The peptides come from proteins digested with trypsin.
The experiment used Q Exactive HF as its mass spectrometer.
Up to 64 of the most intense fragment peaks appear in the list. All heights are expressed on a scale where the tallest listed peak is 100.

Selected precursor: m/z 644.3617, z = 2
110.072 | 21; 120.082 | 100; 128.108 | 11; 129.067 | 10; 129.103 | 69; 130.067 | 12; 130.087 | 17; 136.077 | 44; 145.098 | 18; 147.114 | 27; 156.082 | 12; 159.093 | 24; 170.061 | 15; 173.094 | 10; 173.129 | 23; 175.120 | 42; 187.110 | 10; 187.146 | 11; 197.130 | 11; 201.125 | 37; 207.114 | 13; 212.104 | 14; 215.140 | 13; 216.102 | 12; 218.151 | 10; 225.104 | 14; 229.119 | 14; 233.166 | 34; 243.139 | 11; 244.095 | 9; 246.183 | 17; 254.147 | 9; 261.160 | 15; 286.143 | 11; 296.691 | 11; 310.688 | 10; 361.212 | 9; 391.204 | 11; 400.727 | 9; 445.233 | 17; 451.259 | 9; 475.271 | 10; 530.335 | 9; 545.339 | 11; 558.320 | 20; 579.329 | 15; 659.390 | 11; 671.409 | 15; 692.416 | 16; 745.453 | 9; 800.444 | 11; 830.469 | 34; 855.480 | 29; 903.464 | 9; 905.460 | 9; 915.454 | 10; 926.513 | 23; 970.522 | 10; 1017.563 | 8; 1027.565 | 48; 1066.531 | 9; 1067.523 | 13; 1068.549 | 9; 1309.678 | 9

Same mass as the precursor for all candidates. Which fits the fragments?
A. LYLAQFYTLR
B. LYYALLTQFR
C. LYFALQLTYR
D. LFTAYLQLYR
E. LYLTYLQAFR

Select D (LFTAYLQLYR).

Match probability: 0.99
Peaks accounted for: [(120.082, "Imm-F"), (136.077, "Imm-Y"), (175.120, "y1"), (233.166, "a2"), (261.160, "b2"), (579.329, "y4"), (692.416, "y5"), (855.480, "y6"), (926.513, "y7"), (1027.565, "y8")]